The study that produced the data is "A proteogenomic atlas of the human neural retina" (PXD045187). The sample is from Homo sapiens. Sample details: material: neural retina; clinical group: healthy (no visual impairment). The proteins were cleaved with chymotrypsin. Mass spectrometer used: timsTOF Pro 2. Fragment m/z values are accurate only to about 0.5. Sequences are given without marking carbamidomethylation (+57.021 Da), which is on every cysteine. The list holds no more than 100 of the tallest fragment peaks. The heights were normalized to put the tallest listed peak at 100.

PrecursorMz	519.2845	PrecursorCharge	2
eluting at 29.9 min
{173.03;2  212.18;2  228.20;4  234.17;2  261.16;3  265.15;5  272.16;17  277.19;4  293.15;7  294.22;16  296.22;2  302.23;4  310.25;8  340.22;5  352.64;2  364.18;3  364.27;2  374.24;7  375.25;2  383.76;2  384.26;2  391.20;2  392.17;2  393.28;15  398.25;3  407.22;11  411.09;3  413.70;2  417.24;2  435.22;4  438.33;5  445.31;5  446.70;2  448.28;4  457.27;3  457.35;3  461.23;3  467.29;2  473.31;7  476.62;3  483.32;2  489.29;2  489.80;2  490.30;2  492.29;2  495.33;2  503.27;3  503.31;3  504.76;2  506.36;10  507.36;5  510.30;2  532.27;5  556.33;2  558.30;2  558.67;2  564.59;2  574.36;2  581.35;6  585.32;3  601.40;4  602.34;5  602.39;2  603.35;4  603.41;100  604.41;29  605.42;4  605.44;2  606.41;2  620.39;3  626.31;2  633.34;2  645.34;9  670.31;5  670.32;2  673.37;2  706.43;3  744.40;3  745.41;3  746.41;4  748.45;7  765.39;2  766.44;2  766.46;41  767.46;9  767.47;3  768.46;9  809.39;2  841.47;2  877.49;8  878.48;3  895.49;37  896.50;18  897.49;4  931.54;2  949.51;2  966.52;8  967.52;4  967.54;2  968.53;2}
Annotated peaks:
294.22 → y2
393.28 → y3
506.36 → y4
603.41 → y5
766.46 → y6
895.49 → y7
966.52 → y8
272.16 → b3
435.22 → b4
532.27 → b5
645.34 → b6
744.40 → b7
277.19 → y2-17
489.29 → y4-17
877.49 → y7-18
949.51 → y8-17
407.22 → a4
604.41 → y5 M+1
767.46 → y6 M+1
896.50 → y7 M+1
967.52 → y8 M+1
Leading candidate: AAEYPIVKF
How sure: 0.99
Close rivals: n/a
Mods: none; Formula: C51H76N10O13; Monoisotopic mass: 1036.5593 Da; Precursor error: -4.7 ppm; Matched intensity: 59%; Backbone bonds with an ion: 7 of 8; Protein: Phosducin (PDC, P20941); Location: 159-167; Precursor neutral mass: 1036.554 Da